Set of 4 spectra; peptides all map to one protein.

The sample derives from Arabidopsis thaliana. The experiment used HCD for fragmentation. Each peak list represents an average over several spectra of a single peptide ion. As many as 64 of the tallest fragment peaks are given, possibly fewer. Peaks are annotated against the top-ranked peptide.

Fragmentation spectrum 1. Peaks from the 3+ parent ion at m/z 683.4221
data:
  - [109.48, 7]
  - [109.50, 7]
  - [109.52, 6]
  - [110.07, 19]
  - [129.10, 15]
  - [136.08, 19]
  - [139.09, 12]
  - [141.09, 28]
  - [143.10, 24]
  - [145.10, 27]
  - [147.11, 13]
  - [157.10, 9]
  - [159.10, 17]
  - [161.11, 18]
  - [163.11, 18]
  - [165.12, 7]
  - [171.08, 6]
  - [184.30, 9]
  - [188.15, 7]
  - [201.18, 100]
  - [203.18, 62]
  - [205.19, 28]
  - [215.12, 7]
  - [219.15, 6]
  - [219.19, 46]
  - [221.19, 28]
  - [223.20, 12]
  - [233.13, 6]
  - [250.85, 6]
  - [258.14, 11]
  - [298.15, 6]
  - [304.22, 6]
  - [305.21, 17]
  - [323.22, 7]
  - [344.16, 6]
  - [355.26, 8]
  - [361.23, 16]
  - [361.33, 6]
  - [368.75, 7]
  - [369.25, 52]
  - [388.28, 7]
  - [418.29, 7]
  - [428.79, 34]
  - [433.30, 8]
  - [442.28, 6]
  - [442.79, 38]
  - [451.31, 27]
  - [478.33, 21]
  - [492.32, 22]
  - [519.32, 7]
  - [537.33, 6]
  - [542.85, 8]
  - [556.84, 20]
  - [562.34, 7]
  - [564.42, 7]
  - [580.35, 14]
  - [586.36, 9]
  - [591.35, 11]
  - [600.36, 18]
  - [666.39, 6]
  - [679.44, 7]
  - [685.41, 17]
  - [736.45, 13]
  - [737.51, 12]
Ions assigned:
y1 +K[iTRAQ8plex]: 451.31
y2 +E: 580.35
y3 +V: 679.44
y4 +G: 736.45
b1 +[iTRAQ8plex]-K[iTRAQ8plex]: 737.51
b1²⁺: 369.25
b2²⁺ +F: 442.79
b3²⁺ +V: 492.32
b4²⁺ +E: 556.84
b5²⁺ +S: 600.36
b7²⁺ +LG: 685.41
y1-H2O: 433.30
y2-H2O: 562.34
b5-H2O²⁺: 591.35
int(SLG): 258.14
whole tag: 305.21
Rank 1: [iTRAQ8plex]-K[iTRAQ8plex]FVESLGVEK[iTRAQ8plex]
Chance of being right: 0.99

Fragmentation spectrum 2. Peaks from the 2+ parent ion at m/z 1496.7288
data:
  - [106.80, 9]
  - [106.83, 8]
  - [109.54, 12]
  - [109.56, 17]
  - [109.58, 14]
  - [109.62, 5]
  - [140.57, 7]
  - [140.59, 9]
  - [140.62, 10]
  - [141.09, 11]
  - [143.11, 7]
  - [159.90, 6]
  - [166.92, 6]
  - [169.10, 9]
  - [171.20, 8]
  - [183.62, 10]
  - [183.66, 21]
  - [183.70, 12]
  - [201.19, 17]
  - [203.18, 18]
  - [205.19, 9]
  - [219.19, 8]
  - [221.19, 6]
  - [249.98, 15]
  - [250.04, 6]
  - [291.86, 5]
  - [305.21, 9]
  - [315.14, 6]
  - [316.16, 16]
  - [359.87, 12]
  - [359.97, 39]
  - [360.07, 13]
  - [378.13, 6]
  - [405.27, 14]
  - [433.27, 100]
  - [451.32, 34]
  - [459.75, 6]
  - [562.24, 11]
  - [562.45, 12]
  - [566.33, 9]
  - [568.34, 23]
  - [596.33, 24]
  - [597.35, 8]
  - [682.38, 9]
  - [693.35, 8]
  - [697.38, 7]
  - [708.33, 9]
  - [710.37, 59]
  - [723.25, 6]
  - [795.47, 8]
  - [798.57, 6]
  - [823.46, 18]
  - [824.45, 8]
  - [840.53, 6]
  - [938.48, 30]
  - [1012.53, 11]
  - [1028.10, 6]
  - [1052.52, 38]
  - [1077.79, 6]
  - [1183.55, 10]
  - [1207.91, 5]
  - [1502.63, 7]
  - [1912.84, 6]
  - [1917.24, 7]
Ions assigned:
y1 +K[iTRAQ8plex]: 451.32
y3 +MD: 697.38
y6 +PAF: 1012.53
b1 +[iTRAQ8plex]-Q: 433.27
b2 +Y: 596.33
b3 +N: 710.37
b4 +L: 823.46
b5 +D: 938.48
b6 +N: 1052.52
b7 +M: 1183.55
b3-NH3: 693.35
a1: 405.27
a2: 568.34
a3: 682.38
int(AP): 169.10
int(PAF): 316.16
whole tag: 305.21
Rank 1: [iTRAQ8plex]-QYNLDNMMDGFYIAPAFMDK[iTRAQ8plex]
Chance of being right: 0.99

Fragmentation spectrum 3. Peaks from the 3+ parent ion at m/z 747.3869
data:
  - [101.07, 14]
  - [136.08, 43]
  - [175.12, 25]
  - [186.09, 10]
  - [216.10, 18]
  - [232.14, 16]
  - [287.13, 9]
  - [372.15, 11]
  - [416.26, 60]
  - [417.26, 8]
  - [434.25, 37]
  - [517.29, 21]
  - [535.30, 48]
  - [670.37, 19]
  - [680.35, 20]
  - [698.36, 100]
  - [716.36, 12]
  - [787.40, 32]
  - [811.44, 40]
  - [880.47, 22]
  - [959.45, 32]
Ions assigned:
y1 +R: 175.12
y2 +G: 232.14
y4 +AI: 416.26
y7 +NAD: 716.36
y8 +A: 787.40
y10 +GD: 959.45
b1 +[iTRAQ8plex]-E: 434.25
b2 +T: 535.30
b3 +Y: 698.36
b4 +L: 811.44
b2-H2O: 517.29
b3-H2O: 680.35
b5-H2O: 880.47
a3: 670.37
int(AN): 186.09
int(SQ): 216.10
int(SQA): 287.13
int(DANA): 372.15
Q immonium: 101.07
Y immonium: 136.08
Rank 1: [iTRAQ8plex]-ETYLSQAALGDANADAIGR
Chance of being right: 0.99

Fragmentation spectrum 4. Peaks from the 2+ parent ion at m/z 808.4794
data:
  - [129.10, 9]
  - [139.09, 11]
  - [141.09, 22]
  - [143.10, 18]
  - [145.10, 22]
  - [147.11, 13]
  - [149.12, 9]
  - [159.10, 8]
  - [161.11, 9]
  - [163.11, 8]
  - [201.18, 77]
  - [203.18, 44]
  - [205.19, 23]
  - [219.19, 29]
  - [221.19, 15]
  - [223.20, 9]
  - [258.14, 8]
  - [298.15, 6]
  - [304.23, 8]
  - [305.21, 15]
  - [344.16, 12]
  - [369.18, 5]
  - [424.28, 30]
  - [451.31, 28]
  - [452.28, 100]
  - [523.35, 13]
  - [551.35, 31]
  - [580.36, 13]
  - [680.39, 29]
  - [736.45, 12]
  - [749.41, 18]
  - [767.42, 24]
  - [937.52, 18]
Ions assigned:
y1 +K[iTRAQ8plex]: 451.31
y2 +E: 580.36
y4 +GV: 736.45
b1 +[iTRAQ8plex]-F: 452.28
b2 +V: 551.35
b3 +E: 680.39
b4 +S: 767.42
b6 +LG: 937.52
b4-H2O: 749.41
a1: 424.28
a2: 523.35
int(SLG): 258.14
whole tag: 305.21
Rank 1: [iTRAQ8plex]-FVESLGVEK[iTRAQ8plex]
Chance of being right: 0.99

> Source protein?
Ribulose bisphosphate carboxylase/oxygenase activase, chloroplastic (RCA, P10896).

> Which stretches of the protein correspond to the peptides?
QYNLDNMMDGFYIAPAFMDK (121-140), KFVESLGVEK (359-368), FVESLGVEK (360-368), ETYLSQAALGDANADAIGR (414-432).

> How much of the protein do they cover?
A total of 49 of 474 residues (10%).